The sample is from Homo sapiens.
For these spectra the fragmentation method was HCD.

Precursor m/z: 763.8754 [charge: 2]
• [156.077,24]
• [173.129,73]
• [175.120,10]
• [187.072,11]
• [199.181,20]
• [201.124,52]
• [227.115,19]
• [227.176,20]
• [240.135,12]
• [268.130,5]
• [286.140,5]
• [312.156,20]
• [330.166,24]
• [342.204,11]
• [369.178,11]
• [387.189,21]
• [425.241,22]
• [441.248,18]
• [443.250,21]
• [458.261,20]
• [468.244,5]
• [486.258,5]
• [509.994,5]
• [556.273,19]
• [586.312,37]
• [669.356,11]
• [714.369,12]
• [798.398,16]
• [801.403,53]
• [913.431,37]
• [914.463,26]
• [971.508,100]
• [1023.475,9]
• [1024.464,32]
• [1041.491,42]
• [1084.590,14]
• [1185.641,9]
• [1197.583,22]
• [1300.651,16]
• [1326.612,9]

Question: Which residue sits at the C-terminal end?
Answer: H, histidine.

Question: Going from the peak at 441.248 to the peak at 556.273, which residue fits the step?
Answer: It works out to 115.025, which fits aspartate (D) (residue mass 115.027).

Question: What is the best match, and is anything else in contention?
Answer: {"SLEGVQDELDTLAH": 0.99}

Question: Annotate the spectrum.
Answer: 156.08 = y1 | 173.13 = a2 | 187.07 = EG internal | 201.12 = b2 | 227.12 = y2 | 268.13 = EGV-H2O internal | 286.14 = EGV internal | 312.16 = b3-H2O | 330.17 = b3 | 369.18 = b4-H2O | 387.19 = b4 | 441.25 = y4 | 443.25 = LDTL internal | 458.26 = a5 | 468.24 = b5-H2O | 486.26 = b5 | 556.27 = y5 | 669.36 = y6 | 798.40 = y7 | 913.43 = y8 | 1023.48 = y9-H2O | 1024.46 = y9-NH3 | 1041.49 = y9 | 1197.58 = y11 | 1326.61 = y12